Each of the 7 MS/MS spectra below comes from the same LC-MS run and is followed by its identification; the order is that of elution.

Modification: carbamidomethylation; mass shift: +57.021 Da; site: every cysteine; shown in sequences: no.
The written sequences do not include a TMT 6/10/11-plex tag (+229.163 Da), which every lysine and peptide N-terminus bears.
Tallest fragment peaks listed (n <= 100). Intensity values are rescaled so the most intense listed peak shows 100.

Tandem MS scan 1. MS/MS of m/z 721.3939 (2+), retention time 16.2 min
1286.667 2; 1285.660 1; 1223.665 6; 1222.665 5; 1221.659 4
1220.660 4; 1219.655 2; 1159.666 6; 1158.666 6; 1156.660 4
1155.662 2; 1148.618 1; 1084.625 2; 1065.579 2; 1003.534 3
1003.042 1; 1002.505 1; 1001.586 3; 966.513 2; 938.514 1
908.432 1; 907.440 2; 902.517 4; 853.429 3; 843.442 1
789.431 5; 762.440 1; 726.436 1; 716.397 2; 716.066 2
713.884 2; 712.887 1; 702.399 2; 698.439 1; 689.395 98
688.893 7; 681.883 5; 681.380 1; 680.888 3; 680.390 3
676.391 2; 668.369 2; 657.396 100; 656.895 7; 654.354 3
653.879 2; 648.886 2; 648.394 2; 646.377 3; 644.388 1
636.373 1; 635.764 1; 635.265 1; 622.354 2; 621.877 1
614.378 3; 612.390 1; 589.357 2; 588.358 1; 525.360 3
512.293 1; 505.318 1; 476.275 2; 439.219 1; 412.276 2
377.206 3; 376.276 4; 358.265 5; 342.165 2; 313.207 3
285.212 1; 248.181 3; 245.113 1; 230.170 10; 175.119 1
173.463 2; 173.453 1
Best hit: M[Oxidation]VLSNM[Oxidation]EK
Conf.: highly likely
Lower-ranked matches: none
Peak assignments: 230.17 whole tag | 358.27 y1-H2O | 376.28 y1 | 377.21 b1 | 412.28 b2-CH4SO | 476.28 b2 | 505.32 y2 | 525.36 b3-CH4SO | 588.36 y3-CH4SO | 589.36 b3 | 612.39 b4-CH4SO | 648.39 a4 | 676.39 b4 | 689.40 prec-CH4SO++ | 702.40 y4-CH4SO | 712.89 prec-NH3++ | 726.44 b5-CH4SO | 789.43 y5-CH4SO | 853.43 y5 | 902.52 y6-CH4SO | 966.51 y6 | 1001.59 y7-CH4SO | 1065.58 y7

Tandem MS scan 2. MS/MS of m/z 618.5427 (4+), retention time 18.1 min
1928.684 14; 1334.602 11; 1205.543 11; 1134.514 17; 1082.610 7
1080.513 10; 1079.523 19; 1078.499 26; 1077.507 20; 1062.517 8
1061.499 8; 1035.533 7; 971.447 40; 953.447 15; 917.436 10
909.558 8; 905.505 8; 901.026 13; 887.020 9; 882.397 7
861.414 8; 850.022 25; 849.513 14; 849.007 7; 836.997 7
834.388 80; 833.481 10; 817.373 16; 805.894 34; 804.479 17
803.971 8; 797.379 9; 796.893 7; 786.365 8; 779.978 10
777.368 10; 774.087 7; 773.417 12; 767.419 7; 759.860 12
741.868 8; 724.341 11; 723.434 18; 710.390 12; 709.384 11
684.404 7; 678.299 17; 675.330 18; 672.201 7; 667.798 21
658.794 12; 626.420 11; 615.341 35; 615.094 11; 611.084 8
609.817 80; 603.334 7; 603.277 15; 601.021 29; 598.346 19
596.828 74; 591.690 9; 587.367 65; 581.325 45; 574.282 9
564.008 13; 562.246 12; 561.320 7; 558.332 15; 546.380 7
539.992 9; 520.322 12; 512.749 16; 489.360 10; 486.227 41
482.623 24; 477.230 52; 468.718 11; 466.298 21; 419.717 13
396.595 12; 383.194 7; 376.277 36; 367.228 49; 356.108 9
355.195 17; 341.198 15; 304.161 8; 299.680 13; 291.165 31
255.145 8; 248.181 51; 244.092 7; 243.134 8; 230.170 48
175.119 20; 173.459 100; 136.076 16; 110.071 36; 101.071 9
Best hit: HVDQEDAIEAYHGVCQTNR
Conf.: almost certain
Lower-ranked matches: none
Peak assignments: 101.07 imm Q | 110.07 imm H | 136.08 imm Y | 175.12 y1 | 230.17 whole tag | 291.17 b3++ | 355.20 b4++ | 367.23 b1 | 419.72 b5++ | 466.30 b2 | 468.72 b6-NH3++ | 477.23 b6++ | 486.23 y8++ | 512.75 b7++ | 581.33 b3 | 603.28 y10++ | 658.79 y11-H2O++ | 667.80 y11++ | 678.30 y5 | 709.38 b4 | 724.34 y12++ | 759.86 y13++ | 777.37 y6 | 817.37 y14++ | 834.39 y7 | 953.45 b6 | 971.45 y8 | 1134.51 y9 | 1205.54 y10 | 1334.60 y11

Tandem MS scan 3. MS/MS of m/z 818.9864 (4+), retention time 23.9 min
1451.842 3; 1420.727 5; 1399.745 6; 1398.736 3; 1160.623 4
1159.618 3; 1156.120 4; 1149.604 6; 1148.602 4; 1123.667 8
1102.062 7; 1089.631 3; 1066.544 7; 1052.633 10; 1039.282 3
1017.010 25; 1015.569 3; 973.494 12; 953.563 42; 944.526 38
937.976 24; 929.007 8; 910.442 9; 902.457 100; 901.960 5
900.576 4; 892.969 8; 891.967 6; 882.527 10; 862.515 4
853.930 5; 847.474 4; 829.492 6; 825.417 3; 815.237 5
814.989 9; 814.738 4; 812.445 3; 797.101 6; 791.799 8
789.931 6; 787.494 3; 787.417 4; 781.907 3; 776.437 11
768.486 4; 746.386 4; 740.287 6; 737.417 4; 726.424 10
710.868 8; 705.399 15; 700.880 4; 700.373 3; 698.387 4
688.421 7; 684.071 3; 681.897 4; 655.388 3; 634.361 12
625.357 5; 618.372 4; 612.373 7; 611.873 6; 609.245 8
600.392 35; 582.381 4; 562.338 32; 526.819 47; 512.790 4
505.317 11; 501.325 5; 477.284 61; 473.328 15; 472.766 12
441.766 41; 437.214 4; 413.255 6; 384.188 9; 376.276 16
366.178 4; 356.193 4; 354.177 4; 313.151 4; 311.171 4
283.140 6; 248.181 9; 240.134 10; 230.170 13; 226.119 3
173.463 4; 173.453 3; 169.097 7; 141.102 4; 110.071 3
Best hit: KQYNQEITDLKQPVLVSQPK
Conf.: highly likely
Lower-ranked matches: none
Peak assignments: 230.17 whole tag | 376.28 y1 | 473.33 y2 | 625.36 b6++ | 681.90 b7++ | 688.42 y4 | 726.42 b12+++ | 787.49 y5 | 789.93 b9++ | 791.80 b14+++ | 814.74 prec-NH3++++ | 814.99 prec-NH3++++ isotope | 815.24 prec-NH3++++ 2nd isotope | 829.49 b15+++ | 862.52 b16+++ | 900.58 y6

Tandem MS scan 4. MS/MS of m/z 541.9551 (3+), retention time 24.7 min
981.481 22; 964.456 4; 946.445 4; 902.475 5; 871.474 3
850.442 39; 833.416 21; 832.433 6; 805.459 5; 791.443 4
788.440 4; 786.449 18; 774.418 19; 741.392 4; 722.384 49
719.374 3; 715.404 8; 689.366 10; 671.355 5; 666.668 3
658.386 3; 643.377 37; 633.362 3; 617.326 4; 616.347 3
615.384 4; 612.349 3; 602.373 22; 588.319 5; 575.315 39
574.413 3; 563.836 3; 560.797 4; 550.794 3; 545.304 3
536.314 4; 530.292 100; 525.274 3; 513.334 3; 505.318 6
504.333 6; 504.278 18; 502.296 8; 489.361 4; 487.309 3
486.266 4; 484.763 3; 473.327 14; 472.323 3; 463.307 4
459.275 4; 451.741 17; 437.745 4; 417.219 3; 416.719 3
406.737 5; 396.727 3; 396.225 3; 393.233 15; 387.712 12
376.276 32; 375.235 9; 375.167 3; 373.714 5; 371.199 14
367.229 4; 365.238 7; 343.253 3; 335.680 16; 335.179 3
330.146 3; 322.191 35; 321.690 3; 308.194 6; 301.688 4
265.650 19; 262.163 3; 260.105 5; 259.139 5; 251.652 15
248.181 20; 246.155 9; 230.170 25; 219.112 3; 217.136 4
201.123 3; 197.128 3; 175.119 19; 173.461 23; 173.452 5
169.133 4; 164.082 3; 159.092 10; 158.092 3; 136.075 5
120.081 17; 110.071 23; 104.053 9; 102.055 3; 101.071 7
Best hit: YHLMQFAEVTR
Conf.: almost certain
Lower-ranked matches: none
Peak assignments: 101.07 imm Q | 102.06 imm E | 104.05 imm M | 110.07 imm H | 120.08 imm F | 136.08 imm Y | 158.09 y1-NH3 | 175.12 y1 | 201.12 internal-VT | 219.11 internal-FA | 230.17 whole tag | 259.14 y2-NH3 | 260.11 internal-MQ | 265.65 b2++ | 322.19 b3++ | 365.24 a1 | 375.24 y3 | 387.71 b4++ | 393.23 b1 | 416.72 y7-H2O++ | 417.22 y7-H2O++ isotope | 451.74 b5++ | 486.27 y4-H2O | 502.30 a2 | 504.28 y4 | 525.27 b6++ | 530.29 b2 | 560.80 b7++ | 575.32 y5 | 615.38 a3 | 643.38 b3 | 722.38 y6 | 774.42 b4 | 832.43 y7-H2O | 833.42 y7-NH3 | 850.44 y7 | 902.48 b5 | 964.46 y8-NH3 | 981.48 y8
Probable co-eluting peptide: HVGM[Oxidation]AVAGLLADAR (3+, m/z 542.64): 246.16 y2 | 545.30 y5 | 658.39 y6 | 741.39 b5 | 786.45 y8

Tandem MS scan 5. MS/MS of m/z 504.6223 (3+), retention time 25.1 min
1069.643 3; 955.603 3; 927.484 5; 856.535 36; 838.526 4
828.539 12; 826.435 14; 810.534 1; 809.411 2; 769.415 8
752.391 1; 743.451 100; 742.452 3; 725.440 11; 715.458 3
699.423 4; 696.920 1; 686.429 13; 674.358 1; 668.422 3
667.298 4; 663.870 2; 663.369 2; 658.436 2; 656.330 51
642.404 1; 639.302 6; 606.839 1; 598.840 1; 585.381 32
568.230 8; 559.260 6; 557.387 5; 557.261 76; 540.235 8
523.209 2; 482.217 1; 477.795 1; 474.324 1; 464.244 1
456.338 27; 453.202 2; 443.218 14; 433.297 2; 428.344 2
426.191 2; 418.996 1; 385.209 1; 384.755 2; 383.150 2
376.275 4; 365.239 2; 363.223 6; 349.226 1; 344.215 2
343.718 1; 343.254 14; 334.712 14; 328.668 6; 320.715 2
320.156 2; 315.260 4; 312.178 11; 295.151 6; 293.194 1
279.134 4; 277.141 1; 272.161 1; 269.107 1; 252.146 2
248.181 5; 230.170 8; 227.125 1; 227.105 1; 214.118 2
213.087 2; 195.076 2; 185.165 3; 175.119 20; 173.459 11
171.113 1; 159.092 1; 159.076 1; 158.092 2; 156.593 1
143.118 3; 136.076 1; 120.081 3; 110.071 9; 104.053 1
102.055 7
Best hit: LLETGLVNMHR
Conf.: almost certain
Lower-ranked matches: none
Peak assignments: 102.06 imm E | 104.05 imm M | 110.07 imm H | 143.12 internal-GL-CO | 156.59 y2++ | 158.09 y1-NH3 | 159.08 internal-TG | 171.11 internal-GL | 175.12 y1 | 214.12 internal-VN | 230.17 whole tag | 269.11 internal-MH | 272.16 internal-TGL | 279.13 y4++ | 295.15 y2-NH3 | 312.18 y2 | 315.26 a1 | 320.16 y5-NH3++ | 328.67 y5++ | 343.25 b1 | 383.15 internal-NMH | 385.21 y6++ | 426.19 y3-NH3 | 428.34 a2 | 443.22 y3 | 456.34 b2 | 464.24 y8++ | 482.22 internal-VNMH | 540.24 y4-NH3 | 557.26 y4 | 557.39 a3 | 585.38 b3 | 639.30 y5-NH3 | 656.33 y5 | 658.44 a4 | 668.42 b4-H2O | 686.43 b4 | 715.46 a5 | 725.44 b5-H2O | 743.45 b5 | 752.39 y6-NH3 | 769.42 y6 | 809.41 y7-NH3 | 826.44 y7 | 828.54 a6 | 838.53 b6-H2O | 856.54 b6 | 927.48 y8 | 955.60 b7 | 1069.64 b8

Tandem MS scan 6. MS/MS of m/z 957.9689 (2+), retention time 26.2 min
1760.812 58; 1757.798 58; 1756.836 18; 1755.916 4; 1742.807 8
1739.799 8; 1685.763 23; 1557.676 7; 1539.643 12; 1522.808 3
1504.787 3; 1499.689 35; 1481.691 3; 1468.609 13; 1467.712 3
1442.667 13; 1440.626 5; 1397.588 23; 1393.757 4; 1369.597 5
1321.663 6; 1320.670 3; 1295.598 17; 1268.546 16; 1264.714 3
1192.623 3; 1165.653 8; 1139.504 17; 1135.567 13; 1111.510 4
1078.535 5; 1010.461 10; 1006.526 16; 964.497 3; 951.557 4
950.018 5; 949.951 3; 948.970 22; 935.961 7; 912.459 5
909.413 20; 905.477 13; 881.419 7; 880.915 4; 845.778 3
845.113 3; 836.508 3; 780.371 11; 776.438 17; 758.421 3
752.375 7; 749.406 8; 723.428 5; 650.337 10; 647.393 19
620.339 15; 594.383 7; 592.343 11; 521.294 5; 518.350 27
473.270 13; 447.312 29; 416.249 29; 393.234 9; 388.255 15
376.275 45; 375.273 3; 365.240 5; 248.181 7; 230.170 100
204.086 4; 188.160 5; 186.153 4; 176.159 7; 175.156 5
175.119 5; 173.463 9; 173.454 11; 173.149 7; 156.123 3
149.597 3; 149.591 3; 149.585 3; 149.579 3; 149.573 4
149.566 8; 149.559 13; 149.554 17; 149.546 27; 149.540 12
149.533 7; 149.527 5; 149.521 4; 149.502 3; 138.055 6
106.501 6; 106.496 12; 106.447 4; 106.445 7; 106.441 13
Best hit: WGFCETEEEAAK
Conf.: almost certain
Lower-ranked matches: none
Peak assignments: 230.17 whole tag | 376.28 y1 | 388.26 a1 | 416.25 b1 | 447.31 y2 | 473.27 b2 | 518.35 y3 | 592.34 a3 | 620.34 b3 | 647.39 y4 | 752.38 a4 | 758.42 y5-H2O | 776.44 y5 | 780.37 b4 | 881.42 a5 | 905.48 y6 | 909.41 b5 | 948.97 prec-H2O++ | 1006.53 y7 | 1010.46 b6 | 1111.51 a7 | 1135.57 y8 | 1139.50 b7 | 1268.55 b8 | 1295.60 y9 | 1369.60 a9 | 1397.59 b9 | 1442.67 y10 | 1481.69 y11-H2O | 1499.69 y11

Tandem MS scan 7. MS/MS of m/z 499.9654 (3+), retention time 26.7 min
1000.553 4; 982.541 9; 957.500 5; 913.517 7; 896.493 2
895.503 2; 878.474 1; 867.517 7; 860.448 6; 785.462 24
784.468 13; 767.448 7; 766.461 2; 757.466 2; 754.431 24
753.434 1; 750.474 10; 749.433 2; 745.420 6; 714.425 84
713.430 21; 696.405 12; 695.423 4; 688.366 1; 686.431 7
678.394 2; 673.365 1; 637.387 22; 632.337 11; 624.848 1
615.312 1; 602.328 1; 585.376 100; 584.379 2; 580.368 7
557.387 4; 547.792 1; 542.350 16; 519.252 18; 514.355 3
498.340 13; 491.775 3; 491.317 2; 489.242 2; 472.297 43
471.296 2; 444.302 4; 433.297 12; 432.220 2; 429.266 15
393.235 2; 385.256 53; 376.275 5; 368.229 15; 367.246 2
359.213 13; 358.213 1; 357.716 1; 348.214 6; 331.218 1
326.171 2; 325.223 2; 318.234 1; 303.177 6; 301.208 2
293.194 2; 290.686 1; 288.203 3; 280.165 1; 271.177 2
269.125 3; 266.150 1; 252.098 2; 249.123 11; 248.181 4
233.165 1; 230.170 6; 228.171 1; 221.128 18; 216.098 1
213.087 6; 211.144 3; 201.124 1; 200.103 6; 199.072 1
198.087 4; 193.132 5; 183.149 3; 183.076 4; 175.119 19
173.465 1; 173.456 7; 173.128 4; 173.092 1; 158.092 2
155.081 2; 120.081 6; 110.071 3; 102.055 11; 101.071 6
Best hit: ELLEAQSIPLR
Conf.: almost certain
Lower-ranked matches: none
Peak assignments: 101.07 imm Q | 102.06 imm E | 158.09 y1-NH3 | 173.13 internal-SI-CO | 175.12 y1 | 183.15 internal-IP-CO | 193.13 y3++ | 198.09 internal-QS-H2O | 200.10 internal-AQ | 201.12 internal-SI | 211.14 internal-IP | 216.10 internal-QS | 230.17 whole tag | 271.18 y2-NH3 | 288.20 y2 | 331.22 a1 | 348.21 y6-H2O++ | 359.21 b1 | 367.25 y3-H2O | 368.23 y3-NH3 | 385.26 y3 | 444.30 a2 | 472.30 b2 | 498.34 y4 | 557.39 a3 | 585.38 b3 | 686.43 a4 | 695.42 y6-H2O | 713.43 y6 | 714.43 b4 | 757.47 a5 | 766.46 y7-H2O | 767.45 b5-H2O | 784.47 y7 | 785.46 b5 | 895.50 b6-H2O | 896.49 b6-NH3 | 913.52 b6 | 982.54 b7-H2O | 1000.55 b7

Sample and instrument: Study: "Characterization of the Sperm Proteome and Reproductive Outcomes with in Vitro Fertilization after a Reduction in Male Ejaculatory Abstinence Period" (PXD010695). Biological source: Homo sapiens. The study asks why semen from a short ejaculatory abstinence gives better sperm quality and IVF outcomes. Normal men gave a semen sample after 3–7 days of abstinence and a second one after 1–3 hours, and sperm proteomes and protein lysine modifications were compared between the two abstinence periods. Sample conditions: material: sperm from semen; clinical group: normal. Enzymatic digestion was performed using trypsin. The spectra come from Orbitrap Fusion, and fragmentation was by HCD.